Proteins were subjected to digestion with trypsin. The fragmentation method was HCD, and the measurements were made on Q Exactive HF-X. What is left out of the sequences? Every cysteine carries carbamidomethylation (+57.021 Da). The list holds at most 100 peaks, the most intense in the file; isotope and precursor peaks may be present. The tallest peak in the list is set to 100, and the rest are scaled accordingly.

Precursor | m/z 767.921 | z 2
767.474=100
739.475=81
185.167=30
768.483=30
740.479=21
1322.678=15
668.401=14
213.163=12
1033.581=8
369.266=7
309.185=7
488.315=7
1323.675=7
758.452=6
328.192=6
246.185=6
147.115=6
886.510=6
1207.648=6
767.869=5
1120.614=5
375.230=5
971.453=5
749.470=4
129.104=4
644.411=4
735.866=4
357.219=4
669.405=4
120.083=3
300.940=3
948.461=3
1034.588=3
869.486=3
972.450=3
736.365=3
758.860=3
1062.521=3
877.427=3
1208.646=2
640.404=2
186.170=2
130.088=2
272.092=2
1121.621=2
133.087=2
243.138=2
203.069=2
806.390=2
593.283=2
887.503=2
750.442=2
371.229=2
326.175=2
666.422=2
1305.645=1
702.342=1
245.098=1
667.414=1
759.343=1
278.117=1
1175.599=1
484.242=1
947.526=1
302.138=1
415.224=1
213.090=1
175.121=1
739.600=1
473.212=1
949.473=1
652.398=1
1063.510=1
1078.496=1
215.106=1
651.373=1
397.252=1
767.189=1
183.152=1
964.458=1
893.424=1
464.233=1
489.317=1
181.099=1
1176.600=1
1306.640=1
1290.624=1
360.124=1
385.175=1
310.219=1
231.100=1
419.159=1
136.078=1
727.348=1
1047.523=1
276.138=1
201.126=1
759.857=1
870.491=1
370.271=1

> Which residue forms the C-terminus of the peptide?
The residue is lysine (K).

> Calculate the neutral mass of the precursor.
Using (m/z − 1.00728) × 2, the mass is 1533.827 Da.

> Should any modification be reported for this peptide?
No reportable modification.

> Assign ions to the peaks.
y1 = 147.115 | y2 = 246.185 | y3 = 375.230 | y4 = 488.315 | y6 = 644.411 | y7 = 758.452 | y8 = 886.510 | y9 = 1033.581 | y10 = 1120.614 | y11 = 1207.648 | y12 = 1322.678 | b2 = 213.163 | b3 = 328.192 | b4 = 415.224 | b9 = 948.461 | b10 = 1047.523 | y1-H2O = 129.104 | y1-NH3 = 130.088 | y3-H2O = 357.219 | y8-NH3 = 869.486 | y12-NH3 = 1305.645 | b5-H2O = 484.242 | a2 = 185.167 | int DS = 203.069 | int VD = 215.106 | int IE = 243.138 | int FQ = 276.138 | int VDS = 302.138 | Imm-F = 120.083 | a2 13C = 186.170 | y4 13C = 489.317 | y8-NH3 13C = 870.491 | y9 13C = 1034.588 | y10 13C = 1121.621 | y11 13C = 1208.646 | y12-NH3 13C = 1306.640 | y12 13C = 1323.675

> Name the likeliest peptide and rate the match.
LVDSSFQNGVIEVK, 0.99

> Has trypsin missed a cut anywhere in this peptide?
None were missed.